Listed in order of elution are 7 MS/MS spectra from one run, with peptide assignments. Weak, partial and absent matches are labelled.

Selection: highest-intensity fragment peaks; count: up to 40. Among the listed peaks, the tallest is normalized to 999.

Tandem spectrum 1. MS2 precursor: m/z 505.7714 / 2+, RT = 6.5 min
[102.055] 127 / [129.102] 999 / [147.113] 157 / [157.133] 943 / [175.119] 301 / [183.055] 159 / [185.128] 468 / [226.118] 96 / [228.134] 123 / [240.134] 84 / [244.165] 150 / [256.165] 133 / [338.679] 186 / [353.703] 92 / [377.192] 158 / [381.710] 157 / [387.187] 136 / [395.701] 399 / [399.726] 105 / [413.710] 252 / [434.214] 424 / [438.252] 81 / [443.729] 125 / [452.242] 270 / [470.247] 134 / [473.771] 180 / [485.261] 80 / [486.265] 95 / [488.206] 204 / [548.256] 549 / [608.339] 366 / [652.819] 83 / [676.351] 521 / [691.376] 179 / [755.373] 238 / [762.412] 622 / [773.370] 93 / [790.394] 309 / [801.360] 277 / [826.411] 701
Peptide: unassigned

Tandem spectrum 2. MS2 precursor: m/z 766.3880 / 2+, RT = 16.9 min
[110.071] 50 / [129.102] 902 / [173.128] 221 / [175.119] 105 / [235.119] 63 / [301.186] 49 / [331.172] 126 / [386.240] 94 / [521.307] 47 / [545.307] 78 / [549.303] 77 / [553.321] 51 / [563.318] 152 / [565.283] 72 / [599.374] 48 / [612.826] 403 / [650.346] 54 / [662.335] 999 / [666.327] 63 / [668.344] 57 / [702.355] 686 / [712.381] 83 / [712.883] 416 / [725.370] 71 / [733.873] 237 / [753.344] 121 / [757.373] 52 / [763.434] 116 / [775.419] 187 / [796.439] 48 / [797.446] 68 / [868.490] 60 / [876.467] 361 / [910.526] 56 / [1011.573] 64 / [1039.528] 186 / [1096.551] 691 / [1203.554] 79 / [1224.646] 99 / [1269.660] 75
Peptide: SIKGYTLP(+15.99)PHC(+57.02)SR
How sure: doubtful
Could also be: SIKGYTLPP(+15.99)HC(+57.02)SR (doubtful); SIKGYTLPPH(+15.99)C(+57.02)SR (doubtful)
Identified fragments, taking the likeliest candidate:
[110.071] 50 <H immonium> / [129.102] 902 <?> / [173.128] 221 <a2+> / [175.119] 105 <y1+> / [235.119] 63 <?> / [301.186] 49 <?> / [331.172] 126 <?> / [386.240] 94 <b4+> / [521.307] 47 <a5+> / [545.307] 78 <?> / [549.303] 77 <b5+> / [553.321] 51 <?> / [563.318] 152 <?> / [565.283] 72 <?> / [599.374] 48 <?> / [612.826] 403 <?> / [650.346] 54 <b6+> / [662.335] 999 <?> / [666.327] 63 <y11++> / [668.344] 57 <?> / [702.355] 686 <?> / [712.381] 83 <?> / [712.883] 416 <?> / [725.370] 71 <?> / [733.873] 237 <?> / [753.344] 121 <?> / [757.373] 52 <p-H2O++> / [763.434] 116 <b7+> / [775.419] 187 <?> / [796.439] 48 <?> / [797.446] 68 <?> / [868.490] 60 <?> / [876.467] 361 <?> / [910.526] 56 <?> / [1011.573] 64 <?> / [1039.528] 186 <?> / [1096.551] 691 <?> / [1203.554] 79 <y10+> / [1224.646] 99 <?> / [1269.660] 75 <?>

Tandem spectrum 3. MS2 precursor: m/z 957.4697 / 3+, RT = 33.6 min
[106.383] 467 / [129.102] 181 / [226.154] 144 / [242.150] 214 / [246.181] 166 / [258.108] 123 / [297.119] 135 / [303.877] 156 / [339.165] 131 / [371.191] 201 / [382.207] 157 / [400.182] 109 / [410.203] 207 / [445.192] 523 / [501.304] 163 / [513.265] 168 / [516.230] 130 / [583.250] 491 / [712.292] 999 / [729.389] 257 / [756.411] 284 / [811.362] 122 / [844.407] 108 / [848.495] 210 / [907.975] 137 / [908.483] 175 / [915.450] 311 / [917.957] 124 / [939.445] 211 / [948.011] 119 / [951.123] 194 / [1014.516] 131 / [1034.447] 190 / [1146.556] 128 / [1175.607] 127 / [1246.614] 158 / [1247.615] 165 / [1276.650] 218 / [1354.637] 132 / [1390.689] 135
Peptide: KPYC(+57.02)NAHYPKQSFTMVADTPENLR as its M+3 isotope
How sure: leaning
Could also be: KPYC(+57.02)NAHYPKQ(+0.98)SFTMVADTPENLR as its M+2 isotope (doubtful)
Identified fragments, taking the likeliest candidate:
[106.383] 467 <?> / [129.102] 181 <?> / [226.154] 144 <b2+> / [242.150] 214 <?> / [246.181] 166 <?> / [258.108] 123 <?> / [297.119] 135 <?> / [303.877] 156 <?> / [339.165] 131 <?> / [371.191] 201 <?> / [382.207] 157 <?> / [400.182] 109 <?> / [410.203] 207 <?> / [445.192] 523 <?> / [501.304] 163 <?> / [513.265] 168 <?> / [516.230] 130 <?> / [583.250] 491 <?> / [712.292] 999 <?> / [729.389] 257 <y6+> / [756.411] 284 <?> / [811.362] 122 <?> / [844.407] 108 <y7+> / [848.495] 210 <?> / [907.975] 137 <?> / [908.483] 175 <?> / [915.450] 311 <y8+> / [917.957] 124 <?> / [939.445] 211 <?> / [948.011] 119 <?> / [951.123] 194 <?> / [1014.516] 131 <y9+> / [1034.447] 190 <b8+> / [1146.556] 128 <?> / [1175.607] 127 <?> / [1246.614] 158 <y11+> / [1247.615] 165 <y11+ isotope> / [1276.650] 218 <?> / [1354.637] 132 <?> / [1390.689] 135 <?>

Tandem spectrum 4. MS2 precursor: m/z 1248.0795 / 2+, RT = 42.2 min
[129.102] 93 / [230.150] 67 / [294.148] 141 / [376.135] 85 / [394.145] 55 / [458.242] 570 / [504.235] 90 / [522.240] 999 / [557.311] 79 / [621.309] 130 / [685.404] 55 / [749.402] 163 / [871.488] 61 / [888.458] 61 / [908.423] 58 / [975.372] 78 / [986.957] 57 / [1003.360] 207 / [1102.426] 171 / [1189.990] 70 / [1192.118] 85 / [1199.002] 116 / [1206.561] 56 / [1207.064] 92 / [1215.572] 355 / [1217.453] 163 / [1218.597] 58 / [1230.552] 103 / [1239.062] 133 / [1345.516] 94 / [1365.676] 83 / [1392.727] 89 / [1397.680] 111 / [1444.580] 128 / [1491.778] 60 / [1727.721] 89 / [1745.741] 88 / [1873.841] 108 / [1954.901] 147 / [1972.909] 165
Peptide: DTEEEDFHVDQVTTVKVPMM(+15.99)K as its M+1 isotope
How sure: fairly confident
Could also be: DTEEEDFHVDQVTTVKVPM(+15.99)MK as its M+1 isotope (doubtful)
Bonds covered: 10 of 20
Identified fragments, taking the likeliest candidate:
[129.102] 93 <y1-H2O+> / [230.150] 67 <y2-CH4SO+> / [294.148] 141 <y2+> / [376.135] 85 <int PMM(+15.99)> / [394.145] 55 <?> / [458.242] 570 <y4-CH4SO+> / [504.235] 90 <?> / [522.240] 999 <y4+> / [557.311] 79 <y5-CH4SO+> / [621.309] 130 <y5+> / [685.404] 55 <y6-CH4SO+> / [749.402] 163 <y6+> / [871.488] 61 <?> / [888.458] 61 <y15++> / [908.423] 58 <?> / [975.372] 78 <a8+> / [986.957] 57 <b17++> / [1003.360] 207 <b8+> / [1102.426] 171 <b9+> / [1189.990] 70 <?> / [1192.118] 85 <?> / [1199.002] 116 <?> / [1206.561] 56 <?> / [1207.064] 92 <?> / [1215.572] 355 <p-CH4SO++> / [1217.453] 163 <b10+> / [1218.597] 58 <?> / [1230.552] 103 <?> / [1239.062] 133 <p-NH3++> / [1345.516] 94 <b11+> / [1365.676] 83 <?> / [1392.727] 89 <y12+> / [1397.680] 111 <?> / [1444.580] 128 <b12+> / [1491.778] 60 <y13+> / [1727.721] 89 <b15-H2O+> / [1745.741] 88 <b15+> / [1873.841] 108 <b16+> / [1954.901] 147 <b17-H2O+> / [1972.909] 165 <b17+>

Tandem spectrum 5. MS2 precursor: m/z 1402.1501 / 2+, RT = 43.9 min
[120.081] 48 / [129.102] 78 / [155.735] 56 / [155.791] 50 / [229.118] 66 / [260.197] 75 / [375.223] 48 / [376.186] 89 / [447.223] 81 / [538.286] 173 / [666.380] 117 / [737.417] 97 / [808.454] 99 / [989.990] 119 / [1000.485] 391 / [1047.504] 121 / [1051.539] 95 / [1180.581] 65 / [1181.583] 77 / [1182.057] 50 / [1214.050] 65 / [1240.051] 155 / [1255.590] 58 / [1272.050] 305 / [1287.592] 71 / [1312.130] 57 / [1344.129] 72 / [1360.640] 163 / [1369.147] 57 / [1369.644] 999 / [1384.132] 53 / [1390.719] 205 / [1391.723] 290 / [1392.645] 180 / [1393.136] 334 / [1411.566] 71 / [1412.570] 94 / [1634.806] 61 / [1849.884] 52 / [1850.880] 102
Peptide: DIFAM(+15.99)DDKSEN(+0.98)EPIENEAAKYDLK as its M+1 isotope
How sure: tentative
Could also be: DIFAM(+15.99)DDKSENEPIENEAAKYDLK as its M+2 isotope (doubtful)
Identified fragments, taking the likeliest candidate:
[120.081] 48 <F immonium> / [129.102] 78 <y1-H2O+> / [155.735] 56 <?> / [155.791] 50 <?> / [229.118] 66 <b2+> / [260.197] 75 <y2+> / [375.223] 48 <y3+> / [376.186] 89 <b3+> / [447.223] 81 <b4+> / [538.286] 173 <y4+> / [666.380] 117 <y5+> / [737.417] 97 <y6+> / [808.454] 99 <y7+> / [989.990] 119 <y17++> / [1000.485] 391 <?> / [1047.504] 121 <y18++> / [1051.539] 95 <y9+> / [1180.581] 65 <y10+> / [1181.583] 77 <y10+ isotope> / [1182.057] 50 <?> / [1214.050] 65 <y21++> / [1240.051] 155 <?> / [1255.590] 58 <?> / [1272.050] 305 <b22++> / [1287.592] 71 <y22++> / [1312.130] 57 <y23-CH4SO++> / [1344.129] 72 <y23++> / [1360.640] 163 <?> / [1369.147] 57 <?> / [1369.644] 999 <p-CH4SO++> / [1384.132] 53 <?> / [1390.719] 205 <y12+> / [1391.723] 290 <y12+ isotope> / [1392.645] 180 <?> / [1393.136] 334 <?> / [1411.566] 71 <?> / [1412.570] 94 <?> / [1634.806] 61 <?> / [1849.884] 52 <?> / [1850.880] 102 <y16+>

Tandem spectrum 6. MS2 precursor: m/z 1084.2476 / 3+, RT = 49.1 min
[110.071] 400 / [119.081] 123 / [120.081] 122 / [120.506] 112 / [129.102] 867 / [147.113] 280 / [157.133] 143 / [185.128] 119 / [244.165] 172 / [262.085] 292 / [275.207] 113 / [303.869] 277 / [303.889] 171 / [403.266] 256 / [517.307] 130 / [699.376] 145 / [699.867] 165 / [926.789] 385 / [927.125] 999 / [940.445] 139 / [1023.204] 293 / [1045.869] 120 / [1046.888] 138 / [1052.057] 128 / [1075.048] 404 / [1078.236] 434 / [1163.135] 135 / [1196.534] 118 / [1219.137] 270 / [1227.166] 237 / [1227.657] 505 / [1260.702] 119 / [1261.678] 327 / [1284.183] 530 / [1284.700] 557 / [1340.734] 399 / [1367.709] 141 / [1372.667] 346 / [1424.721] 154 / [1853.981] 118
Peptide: LAEQELIETSERVQ(+0.98)LLHSQNTSLINQKK
How sure: tentative
Could also be: LAEQELIETSERVQLLHSQ(+0.98)NTSLINQKK (doubtful); LAEQELIETSERVQLLHSQN(+0.98)TSLINQKK (doubtful)
Identified fragments, taking the likeliest candidate:
[110.071] 400 <H immonium> / [119.081] 123 <?> / [120.081] 122 <?> / [120.506] 112 <?> / [129.102] 867 <y1-H2O+> / [147.113] 280 <y1+> / [157.133] 143 <a2+> / [185.128] 119 <b2+> / [244.165] 172 <?> / [262.085] 292 <?> / [275.207] 113 <y2+> / [303.869] 277 <?> / [303.889] 171 <?> / [403.266] 256 <y3+> / [517.307] 130 <y4+> / [699.376] 145 <y12++> / [699.867] 165 <?> / [926.789] 385 <?> / [927.125] 999 <?> / [940.445] 139 <?> / [1023.204] 293 <?> / [1045.869] 120 <?> / [1046.888] 138 <?> / [1052.057] 128 <?> / [1075.048] 404 <?> / [1078.236] 434 <p-H2O+++> / [1163.135] 135 <y20++> / [1196.534] 118 <?> / [1219.137] 270 <y21-NH3++> / [1227.166] 237 <?> / [1227.657] 505 <y21++> / [1260.702] 119 <?> / [1261.678] 327 <?> / [1284.183] 530 <y22++> / [1284.700] 557 <?> / [1340.734] 399 <y23++> / [1367.709] 141 <b24++> / [1372.667] 346 <?> / [1424.721] 154 <b25++> / [1853.981] 118 <b16+>

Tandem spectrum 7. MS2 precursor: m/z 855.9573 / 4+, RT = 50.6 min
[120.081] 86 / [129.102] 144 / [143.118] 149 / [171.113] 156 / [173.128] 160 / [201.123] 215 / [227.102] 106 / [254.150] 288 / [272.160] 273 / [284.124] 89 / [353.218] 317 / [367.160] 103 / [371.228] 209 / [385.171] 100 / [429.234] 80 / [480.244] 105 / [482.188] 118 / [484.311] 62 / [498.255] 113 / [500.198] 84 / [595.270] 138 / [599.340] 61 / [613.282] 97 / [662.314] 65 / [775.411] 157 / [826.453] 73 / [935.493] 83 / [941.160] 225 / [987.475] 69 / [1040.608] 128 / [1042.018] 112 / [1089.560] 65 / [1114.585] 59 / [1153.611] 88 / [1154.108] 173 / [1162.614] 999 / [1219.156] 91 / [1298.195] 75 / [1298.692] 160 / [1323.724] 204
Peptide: AVTVIDPEGTIPTNFNVAEKPADHSLSEVKLK as its M+1 isotope
How sure: fairly confident
Could also be: none in contention
Bonds covered: 11 of 31
Identified fragments:
[120.081] 86 <F immonium> / [129.102] 144 <y1-H2O+> / [143.118] 149 <a2+> / [171.113] 156 <b2+> / [173.128] 160 <int VT-CO> / [201.123] 215 <int VT> / [227.102] 106 <int PE> / [254.150] 288 <b3-H2O+> / [272.160] 273 <b3+> / [284.124] 89 <int PEG> / [353.218] 317 <b4-H2O+> / [367.160] 103 <?> / [371.228] 209 <b4+> / [385.171] 100 <int PEGT> / [429.234] 80 <int TVID> / [480.244] 105 <?> / [482.188] 118 <?> / [484.311] 62 <b5+> / [498.255] 113 <int PEGTI> / [500.198] 84 <?> / [595.270] 138 <?> / [599.340] 61 <b6+> / [613.282] 97 <?> / [662.314] 65 <?> / [775.411] 157 <y21+++> / [826.453] 73 <y15++> / [935.493] 83 <?> / [941.160] 225 <y26+++> / [987.475] 69 <?> / [1040.608] 128 <y9+> / [1042.018] 112 <?> / [1089.560] 65 <?> / [1114.585] 59 <?> / [1153.611] 88 <y21-H2O++> / [1154.108] 173 <y21-NH3++> / [1162.614] 999 <y21++> / [1219.156] 91 <y22++> / [1298.195] 75 <y24++> / [1298.692] 160 <y24++ isotope> / [1323.724] 204 <y12+>

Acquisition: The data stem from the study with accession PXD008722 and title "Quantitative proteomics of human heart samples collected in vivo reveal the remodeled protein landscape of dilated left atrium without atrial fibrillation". Origin (species): Homo sapiens. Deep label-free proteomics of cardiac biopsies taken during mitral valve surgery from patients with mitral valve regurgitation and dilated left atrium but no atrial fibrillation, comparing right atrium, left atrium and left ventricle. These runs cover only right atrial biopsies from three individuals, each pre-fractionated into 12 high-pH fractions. Proteolytic enzyme: trypsin. The mass spectrometer used was Q Exactive, with HCD as the fragmentation method.